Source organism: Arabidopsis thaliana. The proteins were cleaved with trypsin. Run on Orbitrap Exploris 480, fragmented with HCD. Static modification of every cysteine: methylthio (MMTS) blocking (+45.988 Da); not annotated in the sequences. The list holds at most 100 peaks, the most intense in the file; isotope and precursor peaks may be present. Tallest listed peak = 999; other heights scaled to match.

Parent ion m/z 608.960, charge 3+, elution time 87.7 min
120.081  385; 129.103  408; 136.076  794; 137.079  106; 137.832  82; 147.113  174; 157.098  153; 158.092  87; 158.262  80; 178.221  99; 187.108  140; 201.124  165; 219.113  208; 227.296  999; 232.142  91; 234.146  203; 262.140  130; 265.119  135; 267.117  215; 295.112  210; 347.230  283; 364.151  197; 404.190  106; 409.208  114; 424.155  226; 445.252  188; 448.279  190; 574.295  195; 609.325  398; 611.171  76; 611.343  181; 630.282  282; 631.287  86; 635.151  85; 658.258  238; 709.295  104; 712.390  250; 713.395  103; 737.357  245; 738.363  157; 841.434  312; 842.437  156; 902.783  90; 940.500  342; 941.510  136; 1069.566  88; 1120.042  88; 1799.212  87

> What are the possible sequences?
YMEYAVQVETYTLSK (prob. 99%)

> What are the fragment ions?
immonium Y: 136.076
y(1)-H2O: 129.103
y(8): 940.500
y(7): 841.434
y(3): 347.230
y(6): 712.390
b(5): 658.258
b(3): 424.155
a(2): 267.117
b(2): 295.112
y(2): 234.146
int. EYA: 364.151
y(4): 448.279
y(5): 611.343
y(1): 147.113
int. LS: 201.124
y(7) isotope: 842.437
y(8) isotope: 941.510
int. TY: 265.119
immonium Y isotope: 137.079
y(6) isotope: 713.395

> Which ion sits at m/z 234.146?
The ion y(2) accounts for m/z 234.146: the last 2 residues (SK), charge 1+.

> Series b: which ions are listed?
b2, b3 and b5.

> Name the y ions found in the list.
y1, y2, y3, y4, y5, y6, y7 and y8.